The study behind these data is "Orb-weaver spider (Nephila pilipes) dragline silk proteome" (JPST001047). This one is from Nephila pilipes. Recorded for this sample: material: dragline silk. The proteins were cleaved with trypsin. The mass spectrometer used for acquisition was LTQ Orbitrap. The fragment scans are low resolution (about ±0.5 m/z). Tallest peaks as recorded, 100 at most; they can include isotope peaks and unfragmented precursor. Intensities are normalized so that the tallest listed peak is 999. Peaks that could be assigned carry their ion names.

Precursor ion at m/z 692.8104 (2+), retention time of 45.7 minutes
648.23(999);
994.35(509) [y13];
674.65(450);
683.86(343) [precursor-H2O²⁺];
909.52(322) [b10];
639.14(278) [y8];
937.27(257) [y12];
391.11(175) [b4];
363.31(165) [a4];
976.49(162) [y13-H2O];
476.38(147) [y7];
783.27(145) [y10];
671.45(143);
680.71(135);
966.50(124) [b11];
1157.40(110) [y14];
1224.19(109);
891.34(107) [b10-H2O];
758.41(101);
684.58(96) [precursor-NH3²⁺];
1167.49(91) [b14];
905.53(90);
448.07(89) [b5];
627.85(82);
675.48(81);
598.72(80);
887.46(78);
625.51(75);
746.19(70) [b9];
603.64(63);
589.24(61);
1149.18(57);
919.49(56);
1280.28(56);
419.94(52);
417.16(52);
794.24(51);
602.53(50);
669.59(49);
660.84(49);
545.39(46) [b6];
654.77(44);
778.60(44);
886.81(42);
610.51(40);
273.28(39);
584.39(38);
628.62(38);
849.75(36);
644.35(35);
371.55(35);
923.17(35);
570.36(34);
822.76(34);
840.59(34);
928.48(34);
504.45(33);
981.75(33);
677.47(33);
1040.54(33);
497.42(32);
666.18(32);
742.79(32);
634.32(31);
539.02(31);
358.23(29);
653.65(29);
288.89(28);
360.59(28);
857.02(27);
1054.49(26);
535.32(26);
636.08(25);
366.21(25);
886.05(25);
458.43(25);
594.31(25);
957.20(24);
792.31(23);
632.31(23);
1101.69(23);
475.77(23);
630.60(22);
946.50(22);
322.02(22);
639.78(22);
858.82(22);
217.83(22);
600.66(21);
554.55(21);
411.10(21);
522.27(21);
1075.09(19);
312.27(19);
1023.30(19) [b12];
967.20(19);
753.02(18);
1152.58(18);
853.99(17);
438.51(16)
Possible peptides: {"GIGYGPGSGYGGGSGAA": 0.50, "GLGYGPGSGYGGGSGAA": 0.50}
Leucine and isoleucine cannot be told apart here.
Measured neutral mass: 1383.606 Da